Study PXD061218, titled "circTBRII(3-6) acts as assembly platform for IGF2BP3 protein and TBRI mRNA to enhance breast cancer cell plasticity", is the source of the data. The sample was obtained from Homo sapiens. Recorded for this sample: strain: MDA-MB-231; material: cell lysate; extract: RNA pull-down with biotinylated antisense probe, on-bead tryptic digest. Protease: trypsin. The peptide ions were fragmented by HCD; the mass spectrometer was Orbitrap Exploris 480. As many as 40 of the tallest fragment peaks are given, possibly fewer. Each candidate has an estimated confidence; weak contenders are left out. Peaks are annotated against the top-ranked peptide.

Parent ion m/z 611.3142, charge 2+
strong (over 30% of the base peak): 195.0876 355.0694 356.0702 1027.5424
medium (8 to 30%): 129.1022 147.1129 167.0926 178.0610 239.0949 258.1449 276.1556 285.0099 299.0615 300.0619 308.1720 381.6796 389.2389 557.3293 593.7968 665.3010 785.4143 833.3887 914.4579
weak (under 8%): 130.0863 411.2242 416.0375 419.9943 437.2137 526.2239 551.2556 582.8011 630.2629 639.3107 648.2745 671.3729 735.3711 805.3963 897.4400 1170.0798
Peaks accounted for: 147.11 y1 +K | 276.16 y2 +E | 389.24 y3 +L | 557.33 y5 +PA | 671.37 y6 +N | 785.41 y7 +N | 914.46 y8 +E | 1027.54 y9 +L | 582.80 y10^2+ +H | 195.09 b2 +GH | 308.17 b3 +L | 437.21 b4 +E | 551.26 b5 +N | 665.30 b6 +N | 381.68 b7^2+ +P | 833.39 b8 +A | 129.10 y1-18 | 130.09 y1-17 | 258.14 y2-18 | 648.27 b6-17 | 167.09 a2 | 805.40 a8 | 411.22 internal PALE
Proposed peptide: GHLENNPALEK
Probability: 99%
Mods: none
Calculated monoisotopic mass: 1220.6149 Da
Mass error: -0.9 ppm
Matched intensity: 63%
Backbone bonds with an ion: 10 of 10
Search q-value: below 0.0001